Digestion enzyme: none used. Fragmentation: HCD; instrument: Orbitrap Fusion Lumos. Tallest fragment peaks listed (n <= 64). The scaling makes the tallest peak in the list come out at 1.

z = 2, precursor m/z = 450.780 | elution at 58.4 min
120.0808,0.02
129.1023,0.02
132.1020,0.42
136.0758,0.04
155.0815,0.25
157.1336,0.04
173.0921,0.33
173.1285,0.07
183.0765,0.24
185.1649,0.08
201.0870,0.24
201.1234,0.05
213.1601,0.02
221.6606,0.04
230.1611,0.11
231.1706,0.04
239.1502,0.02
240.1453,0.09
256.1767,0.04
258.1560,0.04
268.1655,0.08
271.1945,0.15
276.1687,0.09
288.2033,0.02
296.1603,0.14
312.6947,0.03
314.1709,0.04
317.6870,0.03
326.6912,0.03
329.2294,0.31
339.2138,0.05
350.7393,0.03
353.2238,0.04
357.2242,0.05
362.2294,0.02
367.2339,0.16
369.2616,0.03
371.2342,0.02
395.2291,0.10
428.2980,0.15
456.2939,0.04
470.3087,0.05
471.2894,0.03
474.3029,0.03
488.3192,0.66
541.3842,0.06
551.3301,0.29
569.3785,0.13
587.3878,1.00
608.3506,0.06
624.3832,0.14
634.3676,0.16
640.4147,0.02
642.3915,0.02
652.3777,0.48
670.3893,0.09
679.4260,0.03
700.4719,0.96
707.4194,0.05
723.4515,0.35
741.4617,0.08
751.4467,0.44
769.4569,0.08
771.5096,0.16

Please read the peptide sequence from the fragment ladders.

Precursor (2+) at m/z 450.780: neutral mass 899.545 Da.

y fragments, read from the C-terminus, starting with one water and one proton (19.018):
y1 132.1020: +113.0842 = L/I
y2 231.1706: +99.0686 = V
y4 488.3192: +257.1486 = a gap (could be E + K, or R + T, in either order)
y5 587.3878: +99.0686 = V
y6 700.4719: +113.0841 = L/I
y7 771.5096: +71.0377 = A
End of the y ladder to MH+: 129.04 = E

From a start of one proton (1.007), the b ions read from the N-terminal end:
b2 201.0870: +200.0797 = a gap (could be A + E, or C + P, in either order)
b3 314.1709: +113.0839 = L/I
b 670.3893: +356.2184 = an unresolved gap
b 769.4569: +99.0676 = V
MH+ less water exceeds the last b ion by 113.09, corresponding to L/I

So far the sequence reads EALV<gap 257.1486>VL, with masses in place of the unread parts. Mass does not tell L from I, so L stands for either.

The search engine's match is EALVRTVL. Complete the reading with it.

Gap 257.1486 -> RT (257.149)
The whole peptide comes to 899.544 Da, against 899.545 measured.

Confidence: 0.99
Ions assigned: {"y1": 132.10, "a2": 173.09, "int(TV-CO)": 173.13, "b2-H2O": 183.08, "b2": 201.09, "int(TV)": 201.12, "y2-H2O": 213.16, "int(RT-CO)": 230.16, "y2": 231.17, "int(RT-H2O)": 240.15, "int(VR)": 256.18, "int(RT)": 258.16, "b5-H2O^2": 276.17, "b3-H2O": 296.16, "b3": 314.17, "b6-H2O^2": 326.69, "int(VRT-H2O)": 339.21, "y6^2": 350.74, "int(VRT)": 357.22, "int(LVR)": 369.26, "b4-H2O": 395.23, "int(VRTV)": 456.29, "y4-H2O": 470.31, "y4-NH3": 471.29, "y4": 488.32, "b5-H2O": 551.33, "y5-H2O": 569.38, "y5": 587.39, "a6": 642.39, "b6-H2O": 652.38, "b6": 670.39, "y6": 700.47, "a7": 741.46, "b7-H2O": 751.45, "b7": 769.46, "y7": 771.51}